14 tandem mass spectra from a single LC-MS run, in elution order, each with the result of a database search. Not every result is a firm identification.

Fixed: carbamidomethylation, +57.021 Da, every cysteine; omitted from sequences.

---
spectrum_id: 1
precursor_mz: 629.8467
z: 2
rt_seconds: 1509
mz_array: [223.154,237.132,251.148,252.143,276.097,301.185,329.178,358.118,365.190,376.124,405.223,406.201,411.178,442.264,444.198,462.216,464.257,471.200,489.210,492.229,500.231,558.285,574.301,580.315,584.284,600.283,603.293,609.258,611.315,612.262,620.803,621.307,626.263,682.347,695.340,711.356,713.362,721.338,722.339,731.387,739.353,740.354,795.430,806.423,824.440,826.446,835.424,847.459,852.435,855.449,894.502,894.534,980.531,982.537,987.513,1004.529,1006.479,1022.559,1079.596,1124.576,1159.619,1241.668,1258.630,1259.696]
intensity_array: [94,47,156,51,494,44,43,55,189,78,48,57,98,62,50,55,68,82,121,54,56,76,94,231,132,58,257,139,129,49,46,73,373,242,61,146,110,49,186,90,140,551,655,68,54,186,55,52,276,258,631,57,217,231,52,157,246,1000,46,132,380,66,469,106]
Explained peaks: 611.32 = y5+, 682.35 = y6+ +A, 795.43 = y7+ +I, 894.50 = y8+ +V, 1022.56 = y9+ +Q, 1159.62 = y10+ +H, 580.32 = y10++, 237.13 = b2+ +VH, 365.19 = b3+ +Q, 464.26 = b4+ +V, 405.22 = y3-H2O+, 406.20 = y3-NH3+, 1004.53 = y9-H2O+
What it could be:
* VHQVIATSTFR (confidence 99%)
Mods: none | Molecular formula: C56H91N17O16 | Mass error: -3.3 ppm | Explained intensity: 36%

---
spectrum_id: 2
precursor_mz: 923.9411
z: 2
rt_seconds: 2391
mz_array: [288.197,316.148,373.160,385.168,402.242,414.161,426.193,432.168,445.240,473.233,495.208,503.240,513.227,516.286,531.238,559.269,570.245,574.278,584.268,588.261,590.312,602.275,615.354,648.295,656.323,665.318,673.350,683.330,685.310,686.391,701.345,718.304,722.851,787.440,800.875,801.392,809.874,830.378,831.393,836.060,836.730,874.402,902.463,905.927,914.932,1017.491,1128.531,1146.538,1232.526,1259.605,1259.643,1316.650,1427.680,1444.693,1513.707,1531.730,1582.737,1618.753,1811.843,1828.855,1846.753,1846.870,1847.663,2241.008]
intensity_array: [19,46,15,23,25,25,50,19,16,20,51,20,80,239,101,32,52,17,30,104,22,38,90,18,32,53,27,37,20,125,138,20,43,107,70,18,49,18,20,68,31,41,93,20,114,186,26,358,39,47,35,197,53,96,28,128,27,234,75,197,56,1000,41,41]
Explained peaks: 288.20 = y2+ +IR, 402.24 = y3+ +N, 516.29 = y4+ +N, 615.35 = y5+ +V, 686.39 = y6+ +A, 787.44 = y7+ +T, 902.46 = y8+ +D, 1017.49 = y9+ +D, 1146.54 = y10+ +E, 1259.61 = y11+ +I, 1316.65 = y12+ +G, 1444.69 = y13+ +Q, 722.85 = y13++, 1531.73 = y14+ +S, 1618.75 = y15+ +S, 809.87 = y15++, 874.40 = y16++ +E, 316.15 = b3+ +VES, 531.24 = b5+ +SQ, 588.26 = b6+ +G, 701.35 = b7+ +I, 830.38 = b8+ +E, 1232.53 = b12+, 1128.53 = y10-H2O+, 1427.68 = y13-NH3+, 1513.71 = y14-H2O+, 800.88 = y15-H2O++, 385.17 = b4-H2O+, 513.23 = b5-H2O+, 570.25 = b6-H2O+, 683.33 = b7-H2O+, 503.24 = a5+, 673.35 = a7+, 914.93 = precursor-H2O++, 1846.87 = precursor+, 432.17 = internal ESSQ
What it could be:
* VESSQGIEDDTAVNNIR (confidence 99%)
Mods: none | Molecular formula: C74H123N23O32 | Mass error: -1.5 ppm | Explained intensity: 79%

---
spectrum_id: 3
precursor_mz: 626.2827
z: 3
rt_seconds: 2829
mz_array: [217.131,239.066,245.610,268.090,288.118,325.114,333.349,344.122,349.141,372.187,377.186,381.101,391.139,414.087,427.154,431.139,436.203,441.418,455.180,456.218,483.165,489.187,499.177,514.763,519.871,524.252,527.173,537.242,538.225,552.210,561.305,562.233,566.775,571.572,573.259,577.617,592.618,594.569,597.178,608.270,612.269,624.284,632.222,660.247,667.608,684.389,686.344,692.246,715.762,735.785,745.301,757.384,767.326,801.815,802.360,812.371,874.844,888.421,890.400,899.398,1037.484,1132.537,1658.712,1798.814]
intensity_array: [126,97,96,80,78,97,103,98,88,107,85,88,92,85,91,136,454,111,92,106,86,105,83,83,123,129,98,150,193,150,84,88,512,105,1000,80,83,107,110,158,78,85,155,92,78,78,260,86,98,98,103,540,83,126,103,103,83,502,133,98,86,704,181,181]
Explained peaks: 436.20 = y4+, 573.26 = y5+ +H, 686.34 = y6+ +I, 757.38 = y7+ +A, 888.42 = y8+ +M, 1132.54 = y10+ +PF, 566.78 = y10++, 624.28 = y11++ +D, 372.19 = b4+, 745.30 = b7+ +EED, 1658.71 = y15-H2O+, 612.27 = b6-H2O+, 427.15 = internal HSDS, 431.14 = internal GEED
What it could be:
* ISNGEEDPFMAIHSDSK (confidence 99%)
Mods: none | Molecular formula: C79H121N21O30S | Mass error: -2.5 ppm | Explained intensity: 48%

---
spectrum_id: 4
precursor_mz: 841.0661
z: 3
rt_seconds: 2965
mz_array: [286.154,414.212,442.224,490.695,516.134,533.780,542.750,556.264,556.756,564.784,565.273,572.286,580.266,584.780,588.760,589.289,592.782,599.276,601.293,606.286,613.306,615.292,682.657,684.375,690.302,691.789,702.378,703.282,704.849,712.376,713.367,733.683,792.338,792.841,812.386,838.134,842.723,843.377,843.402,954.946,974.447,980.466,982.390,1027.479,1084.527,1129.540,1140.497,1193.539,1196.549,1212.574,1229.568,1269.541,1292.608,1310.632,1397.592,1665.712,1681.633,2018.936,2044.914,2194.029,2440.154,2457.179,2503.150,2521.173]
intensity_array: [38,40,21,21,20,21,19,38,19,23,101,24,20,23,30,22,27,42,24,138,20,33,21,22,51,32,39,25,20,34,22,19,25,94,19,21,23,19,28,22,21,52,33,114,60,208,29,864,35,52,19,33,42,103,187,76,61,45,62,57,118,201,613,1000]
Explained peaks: 1193.54 = y9+, 1292.61 = y10+ +V, 812.39 = y13++ +ETT, 954.95 = y16++ +VDA, 613.31 = b5+, 712.38 = b6+ +V, 414.21 = b7++ +D, 1027.48 = b9+ +AE, 1229.57 = b11+ +TT, 615.29 = b11++, 713.37 = b13++ +VP, 490.70 = y7-NH3++, 1129.54 = y9-CH4SO+, 588.76 = y9-NH3++, 556.26 = b10-NH3++, 1212.57 = b11-NH3+, 606.29 = b11-H2O++, 1310.63 = b12-H2O+, 704.85 = b13-NH3++, 2194.03 = b19-H2O+, 2521.17 = precursor+
What it could be:
* QSIFHVDAETTVPVQM[Oxidation]M[Oxidation]HQYK (confidence 90%)
Mods: oxidation on M16 and oxidation on M17 | Molecular formula: C110H169N29O35S2 | Mass error: -0.5 ppm | Explained intensity: 54%
Looks chimeric with: VWQECDYLQQADK (2+), giving 286.15 = b2+, 589.29 = y5+, 702.38 = y6+, 703.28 = b5+, 980.47 = y8+, 1140.50 = y9+, 1269.54 = y10+, 1397.59 = y11+

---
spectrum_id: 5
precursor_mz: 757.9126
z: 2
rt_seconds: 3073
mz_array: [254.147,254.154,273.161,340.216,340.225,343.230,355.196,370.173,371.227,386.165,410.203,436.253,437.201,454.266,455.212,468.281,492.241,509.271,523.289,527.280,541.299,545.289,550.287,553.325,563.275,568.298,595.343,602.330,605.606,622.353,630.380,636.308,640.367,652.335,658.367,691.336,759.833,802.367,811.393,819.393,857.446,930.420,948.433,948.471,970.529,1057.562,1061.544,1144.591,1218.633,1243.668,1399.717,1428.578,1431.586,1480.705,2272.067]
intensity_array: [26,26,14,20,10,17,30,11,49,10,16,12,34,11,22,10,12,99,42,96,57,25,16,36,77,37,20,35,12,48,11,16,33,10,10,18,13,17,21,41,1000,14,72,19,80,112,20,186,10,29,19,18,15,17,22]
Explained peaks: 602.33 = y6+, 857.45 = y9+ +PSA, 970.53 = y10+ +I, 1057.56 = y11+ +S, 1144.59 = y12+ +S, 1243.67 = y13+ +V, 371.23 = b4+, 545.29 = b6+ +SS, 254.15 = b3-H2O+, 527.28 = b6-H2O+, 640.37 = b7-H2O+
What it could be:
* ATVVSSIPSAAEGGIR (confidence 90%)
Mods: none | Molecular formula: C64H111N19O23 | Mass error: +0.4 ppm | Explained intensity: 61%

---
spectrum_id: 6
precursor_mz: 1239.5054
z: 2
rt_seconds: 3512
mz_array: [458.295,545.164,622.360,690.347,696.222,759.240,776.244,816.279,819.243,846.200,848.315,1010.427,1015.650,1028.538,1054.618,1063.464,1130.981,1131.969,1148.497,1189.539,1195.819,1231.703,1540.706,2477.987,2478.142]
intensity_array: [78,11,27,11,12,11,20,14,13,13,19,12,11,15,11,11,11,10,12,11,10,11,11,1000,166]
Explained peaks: 458.30 = y4+, 1130.98 = y20++, 776.24 = b8+, 2477.99 = precursor+
What it could be:
* GCADGDEAYTSYYSDSDYPITK (confidence 60%)
* anything else (confidence 40%)

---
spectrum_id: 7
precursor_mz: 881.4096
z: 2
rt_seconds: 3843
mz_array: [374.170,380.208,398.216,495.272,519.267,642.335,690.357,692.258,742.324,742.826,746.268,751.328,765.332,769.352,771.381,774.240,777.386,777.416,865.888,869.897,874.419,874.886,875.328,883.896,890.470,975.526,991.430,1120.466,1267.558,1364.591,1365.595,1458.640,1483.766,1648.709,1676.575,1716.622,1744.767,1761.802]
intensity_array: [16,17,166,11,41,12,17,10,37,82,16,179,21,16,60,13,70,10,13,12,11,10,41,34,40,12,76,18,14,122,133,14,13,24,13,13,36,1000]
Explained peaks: 519.27 = y4+, 765.33 = y6+ +MD, 991.43 = y8+ +PE, 1120.47 = y9+ +E, 1267.56 = y10+ +F, 1364.59 = y11+ +P, 751.33 = y12++ +H, 1648.71 = y13+ +F, 398.22 = b3+ +LFH, 495.27 = b4+ +P, 642.34 = b5+ +F, 771.38 = b6+ +E, 742.32 = y12-H2O++, 742.83 = y12-NH3++, 380.21 = b3-H2O+, 1761.80 = precursor+, 374.17 = internal PFE, 1365.60 = y11+ isotope
What it could be:
* LFHPFEPEMDACIR (confidence 99%)
Mods: only the fixed ones | Molecular formula: C79H116N20O22S2 | Mass error: +1.8 ppm | Explained intensity: 83%

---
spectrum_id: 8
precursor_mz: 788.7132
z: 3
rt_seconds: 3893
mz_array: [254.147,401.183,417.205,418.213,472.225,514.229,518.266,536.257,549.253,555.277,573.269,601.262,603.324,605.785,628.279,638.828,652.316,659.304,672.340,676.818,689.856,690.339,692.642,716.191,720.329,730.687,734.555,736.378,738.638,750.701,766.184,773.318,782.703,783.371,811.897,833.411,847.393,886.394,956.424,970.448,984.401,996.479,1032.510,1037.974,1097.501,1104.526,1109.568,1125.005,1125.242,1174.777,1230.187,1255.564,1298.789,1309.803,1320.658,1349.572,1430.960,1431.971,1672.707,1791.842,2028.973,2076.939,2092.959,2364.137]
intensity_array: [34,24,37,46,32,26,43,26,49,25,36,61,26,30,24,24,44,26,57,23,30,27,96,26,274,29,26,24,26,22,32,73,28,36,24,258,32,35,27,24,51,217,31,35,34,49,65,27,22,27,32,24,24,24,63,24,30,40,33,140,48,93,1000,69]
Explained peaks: 518.27 = y4+, 720.33 = y6+ +SD, 833.41 = y7+ +I, 417.21 = y7++, 996.48 = y8+ +Y, 1109.57 = y9+ +L, 555.28 = y9++, 1320.66 = y11+ +PN, 1791.84 = y16+, 2092.96 = y19+ +PGM[Oxidation], 573.27 = b6+, 672.34 = b7+ +V, 1255.56 = b13+, 652.32 = y11-NH3++, 2028.97 = y19-CH4SO+, 1037.97 = y19-H2O++, 254.15 = b3-H2O+, 782.70 = precursor-H2O+++, 401.18 = internal PGM[Oxidation]V, 601.26 = internal PGM[Oxidation]VAE
What it could be:
* ASLPGM[Oxidation]VAEDGPNLYISDAYHK (confidence 90%)
Mods: oxidation on M6 | Molecular formula: C104H158N26O35S | Mass error: +3.1 ppm | Explained intensity: 62%

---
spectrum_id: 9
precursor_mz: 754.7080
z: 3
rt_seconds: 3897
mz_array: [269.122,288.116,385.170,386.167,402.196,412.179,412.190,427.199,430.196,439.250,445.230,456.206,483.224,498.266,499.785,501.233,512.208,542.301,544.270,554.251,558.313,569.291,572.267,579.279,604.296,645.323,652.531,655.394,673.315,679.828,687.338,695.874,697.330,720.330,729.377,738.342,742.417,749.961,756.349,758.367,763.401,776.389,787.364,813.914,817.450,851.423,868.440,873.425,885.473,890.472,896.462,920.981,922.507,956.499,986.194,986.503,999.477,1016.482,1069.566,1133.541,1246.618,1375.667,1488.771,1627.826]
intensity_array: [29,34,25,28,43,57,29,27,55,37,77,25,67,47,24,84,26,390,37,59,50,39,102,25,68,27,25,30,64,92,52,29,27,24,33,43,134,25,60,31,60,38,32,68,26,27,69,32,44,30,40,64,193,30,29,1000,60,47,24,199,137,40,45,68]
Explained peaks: 542.30 = y5+, 655.39 = y6+ +L, 742.42 = y7+ +S, 445.23 = y8++ +M[Oxidation], 986.50 = y9+ +P, 1133.54 = y10+ +M[Oxidation], 1246.62 = y11+ +I, 1375.67 = y12+ +E, 1488.77 = y13+ +I, 288.12 = b3+ +GTE, 430.20 = b5+ +AA, 501.23 = b6+ +A, 572.27 = b7+ +A, 673.32 = b8+ +T, 1016.48 = b11+ +TIE, 922.51 = y9-CH4SO+, 679.83 = y12-NH3++, 412.18 = b5-H2O+, 483.22 = b6-H2O+, 554.25 = b7-H2O+, 756.35 = b9-H2O+, 402.20 = a5+, 544.27 = a7+, 645.32 = a8+, 269.12 = internal PGN
What it could be:
* GTEAAAATTIEIM[Oxidation]PM[Oxidation]SLPGNVR (confidence 99%)
Mods: oxidation on M13 and oxidation on M15 | Molecular formula: C94H160N26O34S2 | Mass error: -0.4 ppm | Explained intensity: 68%

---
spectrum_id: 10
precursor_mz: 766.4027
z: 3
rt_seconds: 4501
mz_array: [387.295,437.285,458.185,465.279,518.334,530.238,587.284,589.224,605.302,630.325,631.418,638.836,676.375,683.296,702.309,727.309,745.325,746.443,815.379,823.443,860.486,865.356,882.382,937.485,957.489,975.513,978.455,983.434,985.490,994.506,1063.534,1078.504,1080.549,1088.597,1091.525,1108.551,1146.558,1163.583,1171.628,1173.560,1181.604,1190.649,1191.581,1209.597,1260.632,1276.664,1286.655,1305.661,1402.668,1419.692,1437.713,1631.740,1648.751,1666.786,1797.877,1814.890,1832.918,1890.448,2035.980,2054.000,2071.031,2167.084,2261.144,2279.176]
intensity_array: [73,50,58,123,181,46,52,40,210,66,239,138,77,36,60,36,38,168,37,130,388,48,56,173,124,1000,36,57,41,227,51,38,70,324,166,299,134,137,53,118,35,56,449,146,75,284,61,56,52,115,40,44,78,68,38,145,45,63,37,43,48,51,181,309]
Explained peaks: 1108.55 = y9+, 1209.60 = y10+ +T, 605.30 = y10++, 1080.55 = y18++, 975.51 = b8+, 1088.60 = b9+ +I, 1276.66 = b11+ +TS, 638.84 = b11++, 1091.53 = y9-NH3+, 1191.58 = y10-H2O+, 1305.66 = y11-NH3+, 957.49 = b8-H2O+, 1171.63 = b10-H2O+
What it could be:
* HHMLETLIITSSKSFNPWR (confidence 90%)
Mods: none | Molecular formula: C104H161N29O28S | Mass error: +3.3 ppm | Explained intensity: 42%
Looks chimeric with: IITHPNFNGNTLDNDIM[Oxidation]LIK (3+), giving 465.28 = b4+, 676.38 = b6+, 823.44 = b7+, 937.49 = b8+, 994.51 = b9+, 1437.71 = b13+, 1666.79 = b15+

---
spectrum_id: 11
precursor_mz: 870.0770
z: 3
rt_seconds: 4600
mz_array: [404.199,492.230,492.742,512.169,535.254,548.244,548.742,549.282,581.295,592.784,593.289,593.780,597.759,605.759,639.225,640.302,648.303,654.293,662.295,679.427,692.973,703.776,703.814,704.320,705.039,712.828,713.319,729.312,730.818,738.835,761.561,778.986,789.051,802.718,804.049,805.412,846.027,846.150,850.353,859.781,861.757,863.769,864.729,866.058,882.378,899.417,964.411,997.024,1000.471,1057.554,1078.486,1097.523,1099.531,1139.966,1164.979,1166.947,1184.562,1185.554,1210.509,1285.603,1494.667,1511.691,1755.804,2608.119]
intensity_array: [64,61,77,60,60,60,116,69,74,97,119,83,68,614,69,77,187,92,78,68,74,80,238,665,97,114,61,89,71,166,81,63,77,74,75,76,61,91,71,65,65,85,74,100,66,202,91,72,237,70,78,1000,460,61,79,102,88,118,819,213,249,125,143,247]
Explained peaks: 899.42 = y7+, 1000.47 = y8+ +T, 1097.52 = y9+ +P, 1184.56 = y10+ +S, 592.78 = y10++, 1285.60 = y11+ +T, 882.38 = b8+, 548.24 = b10++ +NV, 1210.51 = b11+ +D, 605.76 = b11++, 662.30 = b12++ +I, 712.83 = b13++ +T, 1511.69 = b14+ +S, 492.23 = y8-NH3++, 703.81 = b13-H2O++, 704.32 = b13-NH3++, 1494.67 = b14-NH3+, 593.29 = y10++ isotope
What it could be:
* MSDPSHNLNVDITSPTFTDVDFR (confidence 90%)
Mods: none | Molecular formula: C112H170N30O40S | Mass error: +6.9 ppm | Explained intensity: 54%

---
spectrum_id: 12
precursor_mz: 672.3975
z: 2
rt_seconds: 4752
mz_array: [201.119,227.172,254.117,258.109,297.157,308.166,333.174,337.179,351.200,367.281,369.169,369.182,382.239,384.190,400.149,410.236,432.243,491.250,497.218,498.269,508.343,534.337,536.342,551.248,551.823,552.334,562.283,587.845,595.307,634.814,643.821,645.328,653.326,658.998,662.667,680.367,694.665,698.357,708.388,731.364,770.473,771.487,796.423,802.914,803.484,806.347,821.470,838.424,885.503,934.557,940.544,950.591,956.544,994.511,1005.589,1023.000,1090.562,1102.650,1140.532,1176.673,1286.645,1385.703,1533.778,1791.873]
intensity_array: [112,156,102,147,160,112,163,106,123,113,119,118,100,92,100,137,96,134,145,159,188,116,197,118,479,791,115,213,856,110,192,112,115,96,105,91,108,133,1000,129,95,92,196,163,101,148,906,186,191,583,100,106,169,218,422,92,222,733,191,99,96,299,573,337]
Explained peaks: 333.17 = y3+ +DAK, 432.24 = y4+ +V, 595.31 = y5+ +Y, 708.39 = y6+ +L, 821.47 = y7+ +L, 934.56 = y8+ +L, 1005.59 = y9+ +A, 1102.65 = y10+ +P, 551.82 = y10++, 410.24 = b5+, 201.12 = y2-NH3+, 382.24 = a5+, 491.25 = internal LYVD, 508.34 = internal PALLL
What it could be:
* IGAPALLLYVDAK (confidence 99%)
Mods: none | Molecular formula: C64H106N14O17 | Mass error: -4.2 ppm | Explained intensity: 42%

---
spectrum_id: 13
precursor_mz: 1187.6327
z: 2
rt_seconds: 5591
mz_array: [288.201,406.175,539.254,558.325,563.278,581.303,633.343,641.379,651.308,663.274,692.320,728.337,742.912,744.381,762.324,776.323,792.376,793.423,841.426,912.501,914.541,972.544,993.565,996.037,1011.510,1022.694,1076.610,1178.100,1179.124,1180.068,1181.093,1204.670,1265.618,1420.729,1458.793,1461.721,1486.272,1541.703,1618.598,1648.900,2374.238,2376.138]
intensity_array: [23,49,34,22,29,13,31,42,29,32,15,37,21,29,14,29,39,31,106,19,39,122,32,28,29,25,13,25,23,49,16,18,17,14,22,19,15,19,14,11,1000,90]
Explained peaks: 288.20 = y2+ +LR, 558.33 = y5+ +NVG, 1076.61 = y9+, 1204.67 = y10+ +Q, 1420.73 = y12+ +SE, 972.54 = y17++, 728.34 = b7+, 841.43 = b8+ +L, 1461.72 = b13+, 1179.12 = precursor-NH3++, 2374.24 = precursor+
What it could be:
* TAEEPSLLISEQYELLNVGLR (confidence 90%)
Mods: none | Molecular formula: C105H172N26O36 | Mass error: +3.4 ppm | Explained intensity: 61%

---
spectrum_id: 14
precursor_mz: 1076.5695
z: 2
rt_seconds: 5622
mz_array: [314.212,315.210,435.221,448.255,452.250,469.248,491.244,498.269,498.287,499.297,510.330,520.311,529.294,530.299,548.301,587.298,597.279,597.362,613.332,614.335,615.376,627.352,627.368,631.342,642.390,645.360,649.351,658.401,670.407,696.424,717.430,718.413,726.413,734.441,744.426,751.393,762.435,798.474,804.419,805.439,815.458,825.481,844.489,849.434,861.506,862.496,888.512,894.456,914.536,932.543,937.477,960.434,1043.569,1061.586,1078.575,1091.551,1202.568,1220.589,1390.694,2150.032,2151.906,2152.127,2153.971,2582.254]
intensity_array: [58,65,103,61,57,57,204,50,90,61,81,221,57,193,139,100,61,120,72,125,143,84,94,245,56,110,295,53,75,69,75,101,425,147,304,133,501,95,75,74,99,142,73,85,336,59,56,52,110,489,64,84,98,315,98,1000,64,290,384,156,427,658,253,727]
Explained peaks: 491.24 = y4+, 751.39 = y6+ +FI, 937.48 = y7+ +W, 1091.55 = y9+ +PG, 1220.59 = y10+ +E, 1390.69 = y12+ +VA, 435.22 = b4+, 548.30 = b5+ +L, 649.35 = b6+ +T, 762.44 = b7+ +L, 861.51 = b8+ +V, 932.54 = b9+ +A, 1061.59 = b10+ +E, 587.30 = y5-NH3+, 1202.57 = y10-H2O+, 530.30 = b5-H2O+, 631.34 = b6-H2O+, 744.43 = b7-H2O+, 914.54 = b9-H2O+, 1043.57 = b10-H2O+, 520.31 = a5+, 734.44 = a7+, 2152.13 = precursor+
What it could be:
* FVSTLTLVAEPGWFITENK (confidence 99%)
Mods: none | Molecular formula: C102H154N22O29 | Mass error: -0.4 ppm | Explained intensity: 57%

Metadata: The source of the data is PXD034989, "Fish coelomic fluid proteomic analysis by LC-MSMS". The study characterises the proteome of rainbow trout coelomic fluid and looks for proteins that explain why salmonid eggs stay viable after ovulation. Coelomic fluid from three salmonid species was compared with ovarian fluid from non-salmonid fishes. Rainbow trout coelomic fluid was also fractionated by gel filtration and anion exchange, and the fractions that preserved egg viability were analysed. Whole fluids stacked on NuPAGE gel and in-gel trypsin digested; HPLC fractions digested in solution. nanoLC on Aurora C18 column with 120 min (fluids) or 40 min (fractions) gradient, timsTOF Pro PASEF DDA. Cleaved with trypsin. The experiment used timsTOF Pro as its mass spectrometer.